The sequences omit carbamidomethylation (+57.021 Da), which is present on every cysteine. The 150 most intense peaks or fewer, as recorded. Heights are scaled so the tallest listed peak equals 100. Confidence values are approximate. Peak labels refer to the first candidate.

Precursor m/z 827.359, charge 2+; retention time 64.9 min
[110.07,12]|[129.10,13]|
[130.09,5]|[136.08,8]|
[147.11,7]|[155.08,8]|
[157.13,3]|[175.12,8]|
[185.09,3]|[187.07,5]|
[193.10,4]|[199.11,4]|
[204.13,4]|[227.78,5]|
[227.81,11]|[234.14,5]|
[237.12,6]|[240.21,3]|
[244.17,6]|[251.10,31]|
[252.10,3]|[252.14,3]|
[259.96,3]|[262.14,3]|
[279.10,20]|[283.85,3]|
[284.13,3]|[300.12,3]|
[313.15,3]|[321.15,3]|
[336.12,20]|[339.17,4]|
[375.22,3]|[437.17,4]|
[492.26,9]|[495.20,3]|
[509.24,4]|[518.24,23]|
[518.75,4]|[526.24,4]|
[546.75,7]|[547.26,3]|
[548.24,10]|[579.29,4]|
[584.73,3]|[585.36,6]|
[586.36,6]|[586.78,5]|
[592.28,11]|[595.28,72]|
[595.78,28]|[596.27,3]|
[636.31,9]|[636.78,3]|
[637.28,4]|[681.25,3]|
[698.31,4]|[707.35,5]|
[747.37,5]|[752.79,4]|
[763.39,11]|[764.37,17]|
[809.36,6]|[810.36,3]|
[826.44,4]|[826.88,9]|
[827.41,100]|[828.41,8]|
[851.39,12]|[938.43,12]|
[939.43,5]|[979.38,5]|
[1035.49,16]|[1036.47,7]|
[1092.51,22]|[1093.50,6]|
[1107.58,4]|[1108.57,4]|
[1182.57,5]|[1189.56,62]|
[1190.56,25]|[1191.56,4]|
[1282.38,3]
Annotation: 175.12 y1, 492.26 y4, 579.29 y5, 636.31 y6, 707.35 y7, 764.37 y8, 938.43 y10, 1035.49 y11, 518.24 y11++, 1092.51 y12, 546.75 y12++, 1189.56 y13, 595.28 y13++, 279.10 b2, 336.12 b3, 509.24 y11-H2O++, 586.78 y13-NH3++, 251.10 a2, 155.08 int. PG, 185.09 int. PS, 187.07 int. GE, 313.15 int. AGSP, 339.17 int. PGPS, 136.08 imm. Y, 252.10 a2 isotope, 518.75 y11++ isotope, 547.26 y12++ isotope, 595.78 y13++ isotope, 939.43 y10 isotope, 1190.56 y13 isotope, 1191.56 y13 2nd isotope
Top candidate: DYGEPGPSSGAGSPYGR (confidence 0.99)
Modified residues: none; Chemical formula: C70H100N20O27; Intensity explained: 55%; Bonds covered: 12 of 16; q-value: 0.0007; Protein match: Fos-related antigen 1 (Fosl1, P48755); Protein positions: 4-20; Protein's organism: Mus musculus; Observed mass: 1652.703 Da; Order taken from the database: D1-Y2, P14-G16

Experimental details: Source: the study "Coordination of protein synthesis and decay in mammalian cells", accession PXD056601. The analysed material came from Mus musculus. Proteolysis: trypsin. These are HCD spectra acquired on Orbitrap Exploris 480.